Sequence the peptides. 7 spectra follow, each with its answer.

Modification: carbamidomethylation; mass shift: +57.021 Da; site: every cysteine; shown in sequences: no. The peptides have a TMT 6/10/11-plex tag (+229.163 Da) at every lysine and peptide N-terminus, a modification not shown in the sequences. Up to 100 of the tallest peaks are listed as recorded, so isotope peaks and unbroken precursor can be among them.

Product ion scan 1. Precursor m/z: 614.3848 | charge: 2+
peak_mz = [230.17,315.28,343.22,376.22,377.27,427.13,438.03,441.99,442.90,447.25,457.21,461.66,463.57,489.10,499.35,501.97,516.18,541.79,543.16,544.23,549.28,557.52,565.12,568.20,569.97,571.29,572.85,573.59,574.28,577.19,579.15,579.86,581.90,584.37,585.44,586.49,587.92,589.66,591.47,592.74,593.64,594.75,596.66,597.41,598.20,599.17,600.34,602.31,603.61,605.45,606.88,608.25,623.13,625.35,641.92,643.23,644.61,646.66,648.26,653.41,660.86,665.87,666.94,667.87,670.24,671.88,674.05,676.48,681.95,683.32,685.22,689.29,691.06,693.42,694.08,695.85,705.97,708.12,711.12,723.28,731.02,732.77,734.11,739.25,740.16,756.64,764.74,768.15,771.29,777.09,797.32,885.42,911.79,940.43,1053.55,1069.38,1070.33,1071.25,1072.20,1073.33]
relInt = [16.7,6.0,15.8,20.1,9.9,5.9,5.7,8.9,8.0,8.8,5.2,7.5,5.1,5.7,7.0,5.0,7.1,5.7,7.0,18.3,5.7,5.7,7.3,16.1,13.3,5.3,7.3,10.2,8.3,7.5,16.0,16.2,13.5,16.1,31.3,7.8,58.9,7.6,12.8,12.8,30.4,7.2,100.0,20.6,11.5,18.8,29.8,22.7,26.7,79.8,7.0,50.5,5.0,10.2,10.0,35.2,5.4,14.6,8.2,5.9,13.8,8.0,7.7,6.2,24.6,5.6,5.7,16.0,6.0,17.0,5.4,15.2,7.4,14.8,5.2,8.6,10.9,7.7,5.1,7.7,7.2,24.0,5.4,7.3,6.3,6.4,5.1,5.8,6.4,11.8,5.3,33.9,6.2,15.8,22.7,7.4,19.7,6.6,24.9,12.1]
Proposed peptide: LNSVPSILR
Confidence in the match: very strong
Intensity explained: 21% | Backbone bonds with an ion: 6 of 8
Peak assignments: 343.22: b1; 457.21: b2; 516.18: a3; 544.23: b3; 585.44: y5; 586.49: y5 isotope; 605.45: parent-H2O(2+); 625.35: b4-H2O; 643.23: b4; 723.28: b5-NH3; 771.29: y7; 885.42: y8; 940.43: b7; 1053.55: b8

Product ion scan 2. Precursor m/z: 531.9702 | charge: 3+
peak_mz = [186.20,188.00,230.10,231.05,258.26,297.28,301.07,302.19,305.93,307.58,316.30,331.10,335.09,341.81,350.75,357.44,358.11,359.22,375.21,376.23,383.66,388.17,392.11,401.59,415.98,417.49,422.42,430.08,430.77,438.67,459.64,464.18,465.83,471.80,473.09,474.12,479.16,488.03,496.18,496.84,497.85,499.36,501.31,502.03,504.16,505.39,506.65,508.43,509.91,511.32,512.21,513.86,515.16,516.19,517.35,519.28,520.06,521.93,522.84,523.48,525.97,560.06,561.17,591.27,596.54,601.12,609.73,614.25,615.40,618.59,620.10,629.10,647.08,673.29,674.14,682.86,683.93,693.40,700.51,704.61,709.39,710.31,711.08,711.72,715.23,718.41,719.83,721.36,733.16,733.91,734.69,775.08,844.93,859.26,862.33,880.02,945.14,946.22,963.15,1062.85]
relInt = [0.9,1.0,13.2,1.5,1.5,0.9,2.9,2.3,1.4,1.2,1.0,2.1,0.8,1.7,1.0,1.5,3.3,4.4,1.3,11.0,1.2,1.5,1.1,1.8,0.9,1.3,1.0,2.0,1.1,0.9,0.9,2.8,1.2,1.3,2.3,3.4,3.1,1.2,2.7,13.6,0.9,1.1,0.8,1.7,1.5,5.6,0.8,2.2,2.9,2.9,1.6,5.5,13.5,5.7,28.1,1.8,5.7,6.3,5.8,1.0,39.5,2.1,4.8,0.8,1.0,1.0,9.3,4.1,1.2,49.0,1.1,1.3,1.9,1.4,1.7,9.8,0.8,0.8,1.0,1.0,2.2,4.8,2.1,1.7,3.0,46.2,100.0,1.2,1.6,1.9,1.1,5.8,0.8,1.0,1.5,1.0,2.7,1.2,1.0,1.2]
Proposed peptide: ENSSAGSTVRK
Confidence in the match: very strong
Intensity explained: 32% | Backbone bonds with an ion: 3 of 10
Peak assignments: 376.23: y1; 515.16: y2-NH3; 516.19: y2-NH3 isotope; 525.97: parent-H2O(3+); 618.59: y10(2+); 718.41: b5

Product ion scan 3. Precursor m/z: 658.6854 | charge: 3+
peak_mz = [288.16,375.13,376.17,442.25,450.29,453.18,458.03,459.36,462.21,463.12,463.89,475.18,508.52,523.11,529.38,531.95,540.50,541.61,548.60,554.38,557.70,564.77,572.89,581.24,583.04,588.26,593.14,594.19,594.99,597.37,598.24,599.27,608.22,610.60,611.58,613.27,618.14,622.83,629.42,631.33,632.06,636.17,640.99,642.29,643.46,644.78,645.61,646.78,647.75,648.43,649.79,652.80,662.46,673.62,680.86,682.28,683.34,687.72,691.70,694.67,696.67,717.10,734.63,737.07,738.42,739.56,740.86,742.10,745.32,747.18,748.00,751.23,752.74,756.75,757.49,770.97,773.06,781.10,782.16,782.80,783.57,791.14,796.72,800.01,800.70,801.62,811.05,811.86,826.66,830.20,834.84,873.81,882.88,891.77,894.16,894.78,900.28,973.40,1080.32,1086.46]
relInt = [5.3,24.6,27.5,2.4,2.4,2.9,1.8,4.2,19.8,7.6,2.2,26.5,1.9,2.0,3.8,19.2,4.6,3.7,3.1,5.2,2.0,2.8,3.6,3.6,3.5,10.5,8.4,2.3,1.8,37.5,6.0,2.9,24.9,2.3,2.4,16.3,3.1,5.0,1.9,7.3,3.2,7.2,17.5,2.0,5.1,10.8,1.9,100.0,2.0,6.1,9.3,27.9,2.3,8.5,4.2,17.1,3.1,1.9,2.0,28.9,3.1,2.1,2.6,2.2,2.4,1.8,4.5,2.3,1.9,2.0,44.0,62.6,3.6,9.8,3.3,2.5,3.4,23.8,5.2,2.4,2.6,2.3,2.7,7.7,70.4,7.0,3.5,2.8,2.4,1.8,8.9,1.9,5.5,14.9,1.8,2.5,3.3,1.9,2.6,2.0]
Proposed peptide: ITDTGLSYLSTMSSLR
Confidence in the match: very strong
Intensity explained: 39% | Backbone bonds with an ion: 6 of 15
Peak assignments: 288.16: y2; 375.13: y3; 462.21: y4; 463.12: y4 isotope; 531.95: b8-H2O(2+); 588.26: b9-H2O(2+); 593.14: y5; 594.19: y5 isotope; 597.37: b9(2+); 640.99: b10(2+); 652.80: parent-H2O(3+); 682.28: b11-H2O(2+); 748.00: b12-H2O(2+); 756.75: b12(2+) or y14-H2O(2+); 781.10: y7; 782.16: y7 isotope; 800.70: b13(2+); 834.84: b14-H2O(2+)

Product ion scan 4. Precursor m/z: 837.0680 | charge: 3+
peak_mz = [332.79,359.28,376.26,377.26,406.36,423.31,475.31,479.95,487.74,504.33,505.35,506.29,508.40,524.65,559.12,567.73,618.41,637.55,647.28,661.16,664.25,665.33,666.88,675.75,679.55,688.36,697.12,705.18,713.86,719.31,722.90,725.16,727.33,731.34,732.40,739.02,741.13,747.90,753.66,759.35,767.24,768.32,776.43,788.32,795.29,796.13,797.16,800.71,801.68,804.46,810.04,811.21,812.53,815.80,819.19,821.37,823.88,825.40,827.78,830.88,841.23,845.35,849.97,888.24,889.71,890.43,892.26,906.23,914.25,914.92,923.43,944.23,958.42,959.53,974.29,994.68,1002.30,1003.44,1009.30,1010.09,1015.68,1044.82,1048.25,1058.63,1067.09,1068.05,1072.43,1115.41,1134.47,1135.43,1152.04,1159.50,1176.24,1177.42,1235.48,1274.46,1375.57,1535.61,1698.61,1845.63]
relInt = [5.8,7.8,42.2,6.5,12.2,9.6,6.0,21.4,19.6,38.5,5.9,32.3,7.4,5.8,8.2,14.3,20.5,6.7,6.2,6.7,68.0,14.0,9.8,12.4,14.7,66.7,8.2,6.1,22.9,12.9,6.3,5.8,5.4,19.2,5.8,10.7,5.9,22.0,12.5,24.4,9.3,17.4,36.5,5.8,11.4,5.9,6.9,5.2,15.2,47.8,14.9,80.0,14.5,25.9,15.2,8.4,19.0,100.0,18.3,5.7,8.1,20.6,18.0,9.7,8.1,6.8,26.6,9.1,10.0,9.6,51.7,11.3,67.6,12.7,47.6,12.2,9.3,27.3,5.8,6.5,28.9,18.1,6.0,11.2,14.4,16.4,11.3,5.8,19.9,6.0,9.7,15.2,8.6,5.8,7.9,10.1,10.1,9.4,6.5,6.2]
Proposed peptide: EFPQNLGGSDTCYFCQK
Confidence in the match: very strong
Intensity explained: 60% | Backbone bonds with an ion: 14 of 16
Peak assignments: 332.79: y3(2+); 376.26: y1; 377.26: y1 isotope; 406.36: y4(2+); 487.74: y5(2+); 504.33: y2; 505.35: y2 isotope; 506.29: b2; 567.73: y6(2+); 618.41: y7(2+); 647.28: y3-NH3; 664.25: y3; 665.33: y3 isotope; 666.88: y8-H2O(2+); 675.75: y8(2+); 679.55: b11-H2O(2+); 688.36: b11(2+); 719.31: y9(2+); 731.34: b4; 732.40: b4 isotope; 747.90: y10(2+); 759.35: b12-H2O(2+); 768.32: b12(2+); 776.43: y11(2+); 811.21: y4; 823.88: y12-H2O(2+); 845.35: b5; 849.97: b13(2+); 889.71: y13(2+); 923.43: b14(2+); 958.42: b6; 959.53: b6 isotope; 974.29: y5; 1002.30: y15(2+); 1003.44: b15(2+); 1015.68: b7; 1058.63: b16-H2O(2+); 1072.43: b8; 1134.47: y6; 1135.43: y6 isotope; 1159.50: b9; 1235.48: y7; 1274.46: b10; 1375.57: b11; 1535.61: b12; 1698.61: b13; 1845.63: b14

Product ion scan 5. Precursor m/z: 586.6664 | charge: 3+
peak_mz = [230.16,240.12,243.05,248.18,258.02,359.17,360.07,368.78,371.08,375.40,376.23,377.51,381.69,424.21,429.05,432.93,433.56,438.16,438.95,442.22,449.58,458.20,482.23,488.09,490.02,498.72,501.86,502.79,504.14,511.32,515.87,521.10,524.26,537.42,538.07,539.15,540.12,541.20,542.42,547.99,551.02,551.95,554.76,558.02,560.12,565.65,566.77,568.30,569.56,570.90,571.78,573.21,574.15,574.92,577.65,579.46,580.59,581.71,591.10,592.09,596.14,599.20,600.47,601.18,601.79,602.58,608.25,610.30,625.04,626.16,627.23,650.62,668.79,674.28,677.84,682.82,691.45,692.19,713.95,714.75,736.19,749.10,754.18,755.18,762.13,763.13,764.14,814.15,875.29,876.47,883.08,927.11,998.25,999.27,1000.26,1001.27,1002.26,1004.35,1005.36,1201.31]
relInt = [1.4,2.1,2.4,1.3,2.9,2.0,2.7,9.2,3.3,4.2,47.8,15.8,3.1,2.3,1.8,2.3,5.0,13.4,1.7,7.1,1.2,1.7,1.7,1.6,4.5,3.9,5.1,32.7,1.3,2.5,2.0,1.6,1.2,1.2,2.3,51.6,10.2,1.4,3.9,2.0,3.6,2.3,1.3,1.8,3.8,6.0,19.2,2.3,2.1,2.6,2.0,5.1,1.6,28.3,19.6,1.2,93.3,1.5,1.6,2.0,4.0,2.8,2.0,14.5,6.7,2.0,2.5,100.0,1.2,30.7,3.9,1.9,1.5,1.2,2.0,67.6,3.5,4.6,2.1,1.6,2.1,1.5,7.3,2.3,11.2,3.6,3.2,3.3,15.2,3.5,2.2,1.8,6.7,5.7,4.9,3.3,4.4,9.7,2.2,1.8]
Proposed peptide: QALGYLEQSYK
Confidence in the match: very strong
Intensity explained: 59% | Backbone bonds with an ion: 7 of 10
Peak assignments: 376.23: y1; 377.51: y4(2+); 438.16: b6(2+); 442.22: y5(2+); 498.72: y6(2+); 502.79: b7(2+); 539.15: y2; 540.12: y2 isotope; 566.77: b8(2+); 599.20: b4; 601.18: b9-H2O(2+); 608.25: y3-H2O; 610.30: b9(2+); 626.16: y3; 627.23: y3 isotope; 682.82: b10-H2O(2+); 736.19: y4-H2O; 754.18: y4; 755.18: y4 isotope; 762.13: b5; 763.13: b5 isotope; 875.29: b6; 876.47: b6 isotope; 1004.35: b7; 1005.36: b7 isotope

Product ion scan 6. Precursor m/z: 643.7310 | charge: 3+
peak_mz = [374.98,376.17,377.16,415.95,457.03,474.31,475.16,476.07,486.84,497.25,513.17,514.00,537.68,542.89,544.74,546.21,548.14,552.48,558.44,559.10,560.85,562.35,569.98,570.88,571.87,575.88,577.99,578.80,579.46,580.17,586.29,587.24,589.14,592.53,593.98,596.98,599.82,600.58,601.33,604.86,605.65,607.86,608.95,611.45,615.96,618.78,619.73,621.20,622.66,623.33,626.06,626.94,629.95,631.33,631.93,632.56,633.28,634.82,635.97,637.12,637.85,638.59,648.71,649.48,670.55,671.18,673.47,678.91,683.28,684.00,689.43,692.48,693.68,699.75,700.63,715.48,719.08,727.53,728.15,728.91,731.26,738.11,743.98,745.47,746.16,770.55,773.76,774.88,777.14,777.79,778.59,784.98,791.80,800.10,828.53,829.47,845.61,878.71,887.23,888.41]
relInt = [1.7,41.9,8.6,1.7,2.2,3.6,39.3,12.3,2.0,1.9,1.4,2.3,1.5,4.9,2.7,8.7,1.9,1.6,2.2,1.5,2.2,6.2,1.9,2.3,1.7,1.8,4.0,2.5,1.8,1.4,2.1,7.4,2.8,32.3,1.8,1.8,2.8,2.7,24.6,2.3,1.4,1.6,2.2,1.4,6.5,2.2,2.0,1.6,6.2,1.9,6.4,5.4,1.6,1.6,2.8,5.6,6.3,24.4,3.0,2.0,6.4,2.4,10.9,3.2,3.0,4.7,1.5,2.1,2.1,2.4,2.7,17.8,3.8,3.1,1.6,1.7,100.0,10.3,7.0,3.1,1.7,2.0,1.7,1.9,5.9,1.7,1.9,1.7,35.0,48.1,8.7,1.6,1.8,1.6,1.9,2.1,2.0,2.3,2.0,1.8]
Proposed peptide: DASLVIQQVLSAVK
Confidence in the match: very strong
Intensity explained: 51% | Backbone bonds with an ion: 5 of 13
Peak assignments: 376.17: y1; 377.16: y1 isotope; 475.16: y2; 476.07: y2 isotope; 546.21: y3; 592.53: b9(2+); 633.28: y4; 648.71: b10(2+); 692.48: b11(2+); 719.08: b12-H2O(2+); 727.53: b12(2+); 777.79: b13(2+)

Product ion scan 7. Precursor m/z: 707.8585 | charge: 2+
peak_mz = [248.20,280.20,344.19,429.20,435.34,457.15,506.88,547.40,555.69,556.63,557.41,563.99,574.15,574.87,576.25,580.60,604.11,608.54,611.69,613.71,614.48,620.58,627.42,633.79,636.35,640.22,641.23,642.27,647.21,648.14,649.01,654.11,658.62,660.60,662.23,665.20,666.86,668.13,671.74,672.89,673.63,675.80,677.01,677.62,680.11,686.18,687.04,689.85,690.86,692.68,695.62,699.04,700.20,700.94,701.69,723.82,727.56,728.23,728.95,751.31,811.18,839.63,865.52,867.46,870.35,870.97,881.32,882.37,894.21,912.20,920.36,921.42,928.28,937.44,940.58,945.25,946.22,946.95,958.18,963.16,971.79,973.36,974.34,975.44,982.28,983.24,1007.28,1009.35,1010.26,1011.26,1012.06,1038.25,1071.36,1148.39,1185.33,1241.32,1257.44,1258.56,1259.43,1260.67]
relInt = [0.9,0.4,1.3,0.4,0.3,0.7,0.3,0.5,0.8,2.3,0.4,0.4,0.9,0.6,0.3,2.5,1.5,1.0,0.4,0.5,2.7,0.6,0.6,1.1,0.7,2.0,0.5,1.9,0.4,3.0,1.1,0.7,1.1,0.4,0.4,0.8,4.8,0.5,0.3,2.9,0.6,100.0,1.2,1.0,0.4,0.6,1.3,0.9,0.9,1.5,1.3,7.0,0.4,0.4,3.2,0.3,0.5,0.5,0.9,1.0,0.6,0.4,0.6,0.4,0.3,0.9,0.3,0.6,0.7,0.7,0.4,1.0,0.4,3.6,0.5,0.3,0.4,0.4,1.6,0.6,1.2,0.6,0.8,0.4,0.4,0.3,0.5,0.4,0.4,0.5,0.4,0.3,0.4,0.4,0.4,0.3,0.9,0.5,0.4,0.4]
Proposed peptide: NLFFNM(+15.99)NNR
Confidence in the match: strong
Intensity explained: 0% | Backbone bonds with an ion: 0 of 8
Peak assignments: no ion series assigned

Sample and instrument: The specimen is from Mus musculus. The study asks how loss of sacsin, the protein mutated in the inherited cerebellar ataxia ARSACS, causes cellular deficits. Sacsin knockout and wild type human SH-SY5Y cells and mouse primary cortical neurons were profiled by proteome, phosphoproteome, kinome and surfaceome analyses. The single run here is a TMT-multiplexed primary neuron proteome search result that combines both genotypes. The peptides come from proteins digested with trypsin. Ions fragmented via CID. Fragment m/z values are accurate only to about 0.5.